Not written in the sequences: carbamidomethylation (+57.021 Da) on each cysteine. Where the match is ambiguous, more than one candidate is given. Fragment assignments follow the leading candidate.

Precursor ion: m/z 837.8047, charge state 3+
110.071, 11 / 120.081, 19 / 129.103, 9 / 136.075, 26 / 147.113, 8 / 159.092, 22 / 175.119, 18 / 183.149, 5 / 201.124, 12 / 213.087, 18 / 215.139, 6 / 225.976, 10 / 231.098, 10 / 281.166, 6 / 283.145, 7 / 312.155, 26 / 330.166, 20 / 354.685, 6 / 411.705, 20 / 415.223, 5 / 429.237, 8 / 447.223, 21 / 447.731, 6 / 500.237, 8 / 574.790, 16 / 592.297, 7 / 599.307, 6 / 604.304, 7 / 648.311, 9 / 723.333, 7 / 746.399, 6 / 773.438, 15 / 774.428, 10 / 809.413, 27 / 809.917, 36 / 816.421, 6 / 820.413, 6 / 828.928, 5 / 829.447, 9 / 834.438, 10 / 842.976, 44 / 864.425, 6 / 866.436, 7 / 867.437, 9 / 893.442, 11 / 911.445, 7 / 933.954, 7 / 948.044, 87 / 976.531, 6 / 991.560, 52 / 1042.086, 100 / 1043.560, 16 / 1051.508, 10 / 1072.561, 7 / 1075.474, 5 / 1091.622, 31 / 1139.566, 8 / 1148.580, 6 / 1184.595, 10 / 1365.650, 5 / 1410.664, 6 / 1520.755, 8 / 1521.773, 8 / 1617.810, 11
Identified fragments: y1 +R at 175.119, y15^2 at 842.976, y17^2 +PL at 948.044, y18^2 +S at 991.560, y19^2 +T at 1042.086, y20^2 +V at 1091.622, b2 +ET at 231.098, b3 +V at 330.166, b4 +V at 429.237, b2-H2O at 213.087, b3-H2O at 312.155, b6-H2O at 599.307, int(TV) at 201.124, int(TL) at 215.139, immonium Y at 136.075
Rank 1: ETVVTSPLPGPVVYETTTLRPVR
Confidence: strong
Competing matches: none
Mods: none
Calculated mass: 2510.3744 Da
Precursor error: +7.1 ppm
Matched intensity: 49%
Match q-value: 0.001
Observed mass: 2510.392 Da

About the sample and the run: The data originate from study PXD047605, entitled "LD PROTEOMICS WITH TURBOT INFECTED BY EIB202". This sample is of Scophthalmus maximus origin. Conditions of this sample: material: liver lipid droplets; time: 48 hours post-injection; treatment: PBS injection (control). Digestion of the proteins employed trypsin. Acquired on Q Exactive HF with HCD.